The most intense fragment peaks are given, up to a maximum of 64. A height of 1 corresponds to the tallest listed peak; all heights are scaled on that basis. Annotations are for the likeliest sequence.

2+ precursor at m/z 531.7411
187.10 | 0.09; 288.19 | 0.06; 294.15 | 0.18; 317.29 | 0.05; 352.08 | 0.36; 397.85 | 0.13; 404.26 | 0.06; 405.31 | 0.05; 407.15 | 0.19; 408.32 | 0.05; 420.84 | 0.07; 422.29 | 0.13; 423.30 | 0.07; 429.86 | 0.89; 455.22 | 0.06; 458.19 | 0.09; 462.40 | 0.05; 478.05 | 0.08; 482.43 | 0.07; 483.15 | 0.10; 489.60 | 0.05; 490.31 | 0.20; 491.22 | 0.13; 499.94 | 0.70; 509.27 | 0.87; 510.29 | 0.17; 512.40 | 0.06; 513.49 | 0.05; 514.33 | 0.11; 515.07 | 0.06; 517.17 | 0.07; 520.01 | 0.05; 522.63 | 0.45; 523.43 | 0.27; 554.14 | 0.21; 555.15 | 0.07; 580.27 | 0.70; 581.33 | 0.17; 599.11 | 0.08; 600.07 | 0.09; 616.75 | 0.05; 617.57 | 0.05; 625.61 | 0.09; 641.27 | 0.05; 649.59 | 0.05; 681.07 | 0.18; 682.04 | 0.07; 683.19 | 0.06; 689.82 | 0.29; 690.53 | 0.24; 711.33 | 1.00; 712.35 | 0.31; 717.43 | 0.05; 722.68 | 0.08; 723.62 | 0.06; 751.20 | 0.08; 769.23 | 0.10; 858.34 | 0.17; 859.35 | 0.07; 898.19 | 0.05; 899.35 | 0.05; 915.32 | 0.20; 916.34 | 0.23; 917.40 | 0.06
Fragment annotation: 294.15 -> y2, 422.29 -> y3, 509.27 -> y4, 580.27 -> y5, 711.33 -> y6, 858.34 -> y7, 429.86 -> y7^2, 915.32 -> y8, 458.19 -> y8^2, 352.08 -> b3, 483.15 -> b4, 554.14 -> b5, 641.27 -> b6, 769.23 -> b7, 916.34 -> b8, 404.26 -> y3-H2O, 187.10 -> b2-H2O, 751.20 -> b7-H2O, 899.35 -> b8-NH3, 522.63 -> precursor-H2O^2, 510.29 -> y4 isotope, 555.15 -> b5 isotope, 581.33 -> y5 isotope, 712.35 -> y6 isotope, 859.35 -> y7 isotope, 917.40 -> b8 isotope
Proposed peptide: FGM(ox)MASQFK
Probability: 98%
Modifications: oxidation on M3; Monoisotopic mass: 1061.4674 Da; Precursor error: +0.2 ppm; Matched intensity: 62%; Backbone bonds with an ion: 8 of 8; From protein: NAD(P)H dehydrogenase (quinone) (KIW84_072770, A0A9D4VPG2); Protein positions: 83-91; Organism: Pisum sativum

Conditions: Species: Lathyrus oleraceus. Sample conditions: strain: k-3358 (low responsive); material: root; treatment: Rhizobium leguminosarum bv. viciae RCAM 1026 + arbuscular mycorrhizal fungi; time: 4 weeks growth; medium: non-sterile soil. The digesting enzyme was trypsin. Mass spectrometer: LTQ Orbitrap. Fragmentation method: CID. Fragments were measured at unit resolution, so match them within 0.5 m/z.